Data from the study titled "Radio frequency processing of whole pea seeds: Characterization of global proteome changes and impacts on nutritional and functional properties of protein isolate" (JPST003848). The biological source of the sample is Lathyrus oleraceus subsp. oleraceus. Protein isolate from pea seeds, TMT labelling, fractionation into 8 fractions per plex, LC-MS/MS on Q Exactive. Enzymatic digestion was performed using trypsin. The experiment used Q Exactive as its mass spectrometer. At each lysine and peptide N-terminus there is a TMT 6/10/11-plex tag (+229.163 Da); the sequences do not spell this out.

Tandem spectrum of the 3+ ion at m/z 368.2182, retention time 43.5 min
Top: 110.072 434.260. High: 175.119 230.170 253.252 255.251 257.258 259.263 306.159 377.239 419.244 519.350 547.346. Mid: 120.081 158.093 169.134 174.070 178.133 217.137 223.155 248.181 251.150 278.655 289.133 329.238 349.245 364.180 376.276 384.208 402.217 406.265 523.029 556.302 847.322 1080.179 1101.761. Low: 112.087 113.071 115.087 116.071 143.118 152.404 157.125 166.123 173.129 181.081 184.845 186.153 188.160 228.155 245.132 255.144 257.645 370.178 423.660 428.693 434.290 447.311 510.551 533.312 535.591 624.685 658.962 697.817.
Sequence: FGIHIMR (near certain, 99%)
Monoisotopic mass: 1101.6320 Da
Share of listed intensity explained: 70%
Backbone bonds with an ion: 6 of 6
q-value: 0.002
Organism: Pisum sativum
Observed mass: 1101.633 Da
Interpreted peaks: {"110.07": "imm(H)", "112.09": "imm(R-17)", "120.08": "imm(F)", "158.09": "y(1)-17", "175.12": "y(1)", "217.14": "int(IM-28)", "223.16": "int(IH-28)", "230.17": "intact tag", "245.13": "int(IM)", "251.15": "int(IH)", "278.66": "y(4)^2", "289.13": "y(2)-17", "306.16": "y(2)", "349.25": "a(1)", "377.24": "b(1)", "402.22": "y(3)-17", "406.27": "a(2)", "419.24": "y(3)", "434.26": "b(2)", "519.35": "a(3)", "547.35": "b(3)", "556.30": "y(4)"}